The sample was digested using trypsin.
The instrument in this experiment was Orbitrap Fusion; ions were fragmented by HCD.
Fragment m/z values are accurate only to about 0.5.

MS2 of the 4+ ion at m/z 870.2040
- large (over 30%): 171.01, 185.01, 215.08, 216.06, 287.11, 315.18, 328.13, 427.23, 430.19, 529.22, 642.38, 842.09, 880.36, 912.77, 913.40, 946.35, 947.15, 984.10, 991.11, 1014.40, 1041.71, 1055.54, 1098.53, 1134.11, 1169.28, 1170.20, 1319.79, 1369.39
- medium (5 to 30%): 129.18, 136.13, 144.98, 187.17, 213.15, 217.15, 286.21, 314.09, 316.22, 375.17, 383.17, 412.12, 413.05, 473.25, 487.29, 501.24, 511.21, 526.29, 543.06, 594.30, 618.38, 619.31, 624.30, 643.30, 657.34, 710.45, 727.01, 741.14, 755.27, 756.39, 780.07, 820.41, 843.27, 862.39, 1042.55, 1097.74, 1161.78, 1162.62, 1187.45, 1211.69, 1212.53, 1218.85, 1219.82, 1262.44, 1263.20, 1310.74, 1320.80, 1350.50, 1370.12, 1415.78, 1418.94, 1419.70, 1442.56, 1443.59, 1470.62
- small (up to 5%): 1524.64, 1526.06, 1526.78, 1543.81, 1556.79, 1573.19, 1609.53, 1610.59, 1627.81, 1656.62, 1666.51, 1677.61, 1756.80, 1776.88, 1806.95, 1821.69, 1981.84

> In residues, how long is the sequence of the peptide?
A total of 35 residues.

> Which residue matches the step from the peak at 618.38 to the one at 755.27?
The gap is 136.89, which matches histidine (H), residue mass 137.06.

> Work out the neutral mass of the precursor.
The calculation (m/z − 1.00728) × 4 returns 3476.787 Da.

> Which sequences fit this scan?
SGAVDVIVVDSVAALTPKAEIEGEIGDSHMGLAAR
P(correct): 0.99

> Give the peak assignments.
  144.98 b2
  216.06 b3
  287.11 a4
  315.18 b4
  412.12 b5-H2O
  430.19 y4 or b5
  487.29 y5
  501.24 a6
  511.21 b6-H2O
  529.22 b6
  618.38 y6
  624.30 b7-H2O
  642.38 b7
  643.30 b7 13C
  657.34 y13(2+)
  755.27 y7
  756.39 y7 13C
  780.07 y23(3+)
  842.09 y25(3+)
  862.39 b18(2+)
  880.36 y26(3+)
  913.40 y27(3+)
  946.35 y28(3+)
  984.10 y29(3+)
  991.11 y19(2+)
  1014.40 y10
  1041.71 y20(2+)
  1055.54 y31(3+)
  1098.53 y21(2+)
  1169.28 y23(2+)
  1212.53 b13
  1218.85 y24(2+)
  1262.44 y25(2+)
  1310.74 y26-H2O(2+)
  1319.79 y26(2+)
  1369.39 y27(2+)
  1418.94 y28(2+)
  1442.56 y14
  1443.59 y14 13C